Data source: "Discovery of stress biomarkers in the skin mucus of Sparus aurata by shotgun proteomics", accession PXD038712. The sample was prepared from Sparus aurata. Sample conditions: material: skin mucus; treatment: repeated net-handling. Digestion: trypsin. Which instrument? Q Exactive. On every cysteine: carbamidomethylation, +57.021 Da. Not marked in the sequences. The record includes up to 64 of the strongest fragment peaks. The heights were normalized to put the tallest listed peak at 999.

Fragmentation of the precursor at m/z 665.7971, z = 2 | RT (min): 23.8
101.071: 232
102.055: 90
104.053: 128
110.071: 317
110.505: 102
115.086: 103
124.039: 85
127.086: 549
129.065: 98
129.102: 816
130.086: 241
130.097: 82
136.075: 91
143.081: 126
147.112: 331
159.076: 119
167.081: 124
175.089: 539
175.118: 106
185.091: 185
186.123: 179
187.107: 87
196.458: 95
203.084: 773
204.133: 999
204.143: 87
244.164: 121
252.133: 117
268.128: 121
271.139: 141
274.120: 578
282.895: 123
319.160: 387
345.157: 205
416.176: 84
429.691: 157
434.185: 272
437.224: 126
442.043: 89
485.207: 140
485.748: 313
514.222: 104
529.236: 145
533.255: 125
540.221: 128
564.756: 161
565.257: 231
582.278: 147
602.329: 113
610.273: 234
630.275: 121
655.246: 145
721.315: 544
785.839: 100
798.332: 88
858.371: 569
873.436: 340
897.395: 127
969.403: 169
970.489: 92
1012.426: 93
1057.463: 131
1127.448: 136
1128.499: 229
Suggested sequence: AMAAQHGMVDDGK
Estimated confidence: confident
Chemical formula: C53H87N17O19S2
Precursor error: -0.7 ppm
Intensity explained: 71%
Cleavages seen: 11 of 12
Protein's organism: Sparus aurata
Precursor neutral mass: 1329.580 Da
Fragment annotation: {"147.11": "y1", "204.13": "y2", "319.16": "y3", "434.19": "y4", "533.26": "y5", "721.32": "y7", "858.37": "y8", "429.69": "y8²⁺", "1057.46": "y10", "529.24": "y10²⁺", "1128.50": "y11", "564.76": "y11²⁺", "630.28": "y12²⁺", "203.08": "b2", "274.12": "b3", "345.16": "b4", "610.27": "b6", "798.33": "b8", "897.40": "b9", "1012.43": "b10", "1127.45": "b11", "129.10": "y1-H2O", "130.09": "y1-NH3", "186.12": "y2-H2O", "187.11": "y2-NH3", "416.18": "y4-H2O", "969.40": "y9-NH3", "485.21": "y9-NH3²⁺", "175.09": "a2", "582.28": "a6", "115.09": "internal-AA-CO", "143.08": "internal-AA", "271.14": "internal-AAQ", "101.07": "Imm-Q", "104.05": "Imm-M", "110.07": "Imm-H"}